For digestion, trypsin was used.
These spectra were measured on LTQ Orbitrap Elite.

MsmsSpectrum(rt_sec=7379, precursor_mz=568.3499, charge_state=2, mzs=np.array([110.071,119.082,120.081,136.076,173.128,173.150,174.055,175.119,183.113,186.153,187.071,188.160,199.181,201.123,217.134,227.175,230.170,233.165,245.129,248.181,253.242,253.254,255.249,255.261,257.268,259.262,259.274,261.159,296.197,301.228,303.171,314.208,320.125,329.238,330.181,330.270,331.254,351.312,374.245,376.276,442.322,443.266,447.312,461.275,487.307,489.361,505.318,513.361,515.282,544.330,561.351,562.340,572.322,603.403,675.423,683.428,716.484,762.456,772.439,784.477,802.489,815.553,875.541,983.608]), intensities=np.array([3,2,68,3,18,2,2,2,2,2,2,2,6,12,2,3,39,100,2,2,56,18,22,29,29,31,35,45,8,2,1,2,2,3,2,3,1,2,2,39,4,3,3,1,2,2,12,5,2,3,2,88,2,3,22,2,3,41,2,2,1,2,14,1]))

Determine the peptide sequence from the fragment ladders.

The neutral mass of the precursor (m/z 568.3499, 2+) is 1134.685 Da.

From a start of water plus a proton (19.018), the y ions read from the C-terminal end:
y1 376.276: +357.258 = K(+229.16)
y2 505.318: +129.042 = E
y3 562.340: +57.022 = G
y4 675.423: +113.083 = L/I
y5 762.456: +87.033 = S
y6 875.541: +113.085 = L/I
Delta (MH+ - last y): 260.15 = maybe F + L/I; order not shown

b series, read from the N-terminus, beginning at a proton (1.007):
b2 261.159: +260.152 = maybe F + L/I; order not shown
b3 374.245: +113.086 = L/I
b4 461.275: +87.030 = S

What the steps support is (260.152 Da)LSLGEK(tmt); they leave the rest open. Mass does not tell L from I, so L stands for either.

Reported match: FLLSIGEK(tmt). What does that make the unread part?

Gap 260.152 -> FL (260.152)
Total: 1134.685 Da calculated, 1134.685 Da from the precursor.

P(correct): 99%
Explained peaks:
- y1, 376.276
- y2, 505.318
- y3, 562.340
- y4, 675.423
- y5, 762.456
- y6, 875.541
- b2, 261.159
- b3, 374.245
- b4, 461.275
- y2-H2O, 487.307
- y3-H2O, 544.330
- b4-H2O, 443.266
- a2, 233.165
- internal-LS-CO, 173.128
- internal-LS-H2O, 183.113
- internal-GE, 187.071
- internal-LL-CO, 199.181
- internal-LS, 201.123
- internal-LL, 227.175
- internal-LLS-H2O, 296.197
- internal-LLS, 314.208
- imm F, 120.081
- whole tag, 230.170